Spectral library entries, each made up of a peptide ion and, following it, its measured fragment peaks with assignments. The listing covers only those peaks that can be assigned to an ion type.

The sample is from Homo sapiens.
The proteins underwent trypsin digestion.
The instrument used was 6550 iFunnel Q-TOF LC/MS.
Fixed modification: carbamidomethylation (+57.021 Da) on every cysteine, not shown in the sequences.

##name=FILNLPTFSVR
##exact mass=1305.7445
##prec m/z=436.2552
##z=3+
m/z | I(rel) | assignment
---: | ---: | ---:
261.159 | 9999 | b2
120.080 | 9857 | imm F
228.131 | 9037 | internal-LN
233.165 | 8612 | a2
353.696 | 7919 | y6^2+
341.216 | 6723 | internal-ILN
688.375 | 6401 | y6-H2O
430.254 | 5580 | p-H2O^3+
609.335 | 5073 | y5
361.217 | 4519 | y3
706.384 | 4108 | y6
514.798 | 3134 | y9-H2O^2+
508.285 | 2510 | y4
374.245 | 2420 | b3
254.649 | 1822 | y4^2+
344.694 | 1612 | y6-H2O^2+
488.285 | 1308 | b4
491.259 | 1268 | y4-NH3
199.107 | 1144 | internal-PT
454.301 | 1045 | internal-ILNL
458.254 | 1034 | y8-H2O^2+
305.169 | 1009 | y5^2+
471.257 | 890 | b4-NH3
915.492 | 762 | y8-H2O
200.140 | 757 | internal-LN-CO
344.191 | 729 | y3-NH3
END
Probability correct: 99%

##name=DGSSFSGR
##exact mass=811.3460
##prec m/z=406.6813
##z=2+
m/z | I(rel) | assignment
---: | ---: | ---:
553.272 | 9999 | y5
260.086 | 9313 | b3
466.238 | 8952 | y4
232.093 | 3787 | a3
145.057 | 2985 | a2
175.118 | 2859 | y1
319.169 | 2260 | y3
120.080 | 2225 | imm F
242.074 | 2171 | b3-H2O
277.136 | 1893 | y5^2+
311.648 | 1879 | y6-H2O^2+
397.670 | 1568 | p-H2O^2+
173.056 | 1294 | b2
END
Probability correct: 98%

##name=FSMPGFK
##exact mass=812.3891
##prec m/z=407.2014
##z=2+
m/z | I(rel) | assignment
---: | ---: | ---:
120.080 | 9999 | imm F
448.253 | 4646 | y4
666.325 | 4174 | y6
579.293 | 3449 | y5
235.106 | 3127 | b2
207.111 | 2702 | a2
104.052 | 1763 | imm M
348.137 | 842 | b3-H2O
398.195 | 804 | p-H2O^2+
290.150 | 361 | y5^2+
155.081 | 240 | internal-PG
147.111 | 208 | y1
217.096 | 206 | b2-H2O
648.315 | 195 | y6-H2O
366.145 | 165 | b3
294.182 | 143 | y2
129.101 | 139 | y1-H2O
351.200 | 105 | y3
END
Probability correct: 99%

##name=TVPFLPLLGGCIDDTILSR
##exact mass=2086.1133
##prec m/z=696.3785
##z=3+
m/z | I(rel) | assignment
---: | ---: | ---:
173.127 | 9999 | a2
201.122 | 7348 | b2
681.433 | 5537 | internal-PFLPLL
358.213 | 4565 | y3-NH3
819.418 | 3718 | y7
603.786 | 2951 | y11^2+
598.301 | 2605 | internal-PLLGGC
245.127 | 2590 | y2-NH3
932.504 | 2394 | y8
375.233 | 2198 | y3
575.277 | 1830 | y10^2+
589.361 | 1643 | y5
275.079 | 1487 | internal-GGC
704.389 | 1472 | y6
765.405 | 1376 | y14^2+
660.334 | 1350 | y12^2+
END
Probability correct: 99%